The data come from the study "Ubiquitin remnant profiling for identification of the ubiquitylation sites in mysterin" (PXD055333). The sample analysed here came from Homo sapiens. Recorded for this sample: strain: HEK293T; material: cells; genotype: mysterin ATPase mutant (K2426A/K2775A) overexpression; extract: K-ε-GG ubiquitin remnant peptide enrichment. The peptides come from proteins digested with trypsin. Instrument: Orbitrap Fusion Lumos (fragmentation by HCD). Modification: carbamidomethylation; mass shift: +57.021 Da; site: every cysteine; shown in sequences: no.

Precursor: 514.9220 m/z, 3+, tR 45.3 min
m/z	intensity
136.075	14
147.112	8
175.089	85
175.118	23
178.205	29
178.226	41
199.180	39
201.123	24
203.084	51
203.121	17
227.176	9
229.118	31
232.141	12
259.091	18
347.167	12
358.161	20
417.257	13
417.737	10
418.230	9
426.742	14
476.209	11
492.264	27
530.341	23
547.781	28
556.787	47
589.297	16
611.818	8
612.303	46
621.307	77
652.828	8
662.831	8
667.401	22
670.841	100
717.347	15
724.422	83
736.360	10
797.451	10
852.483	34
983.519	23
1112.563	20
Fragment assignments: a2 (175.089), y1 (175.118), internal-VE-CO (201.123), b2 (203.084), internal-VE (229.118), internal-EE (259.091), internal-VEE (358.161), y2 (417.257), y6-NH3^2 (418.230), y6^2 (426.742), y7^2 (492.264), y3 (530.341), y8-H2O^2 (547.781), y8^2 (556.787), y9-H2O^2 (612.303), y9^2 (621.307), y4 (667.401), y10^2 (670.841), y5 (724.422), y11^2 (736.360), y6 (852.483), y7 (983.519), y8 (1112.563)
Interpretation: AMVEEMQGHLK[GG]R 99%
Calculated monoisotopic mass: 1541.7443 Da; Backbone bonds with an ion: 11 of 11; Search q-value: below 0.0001; Protein: Transducin beta-like protein 2 (TBL2, Q9Y4P3); Position in protein: 407-418; Taxon: Homo sapiens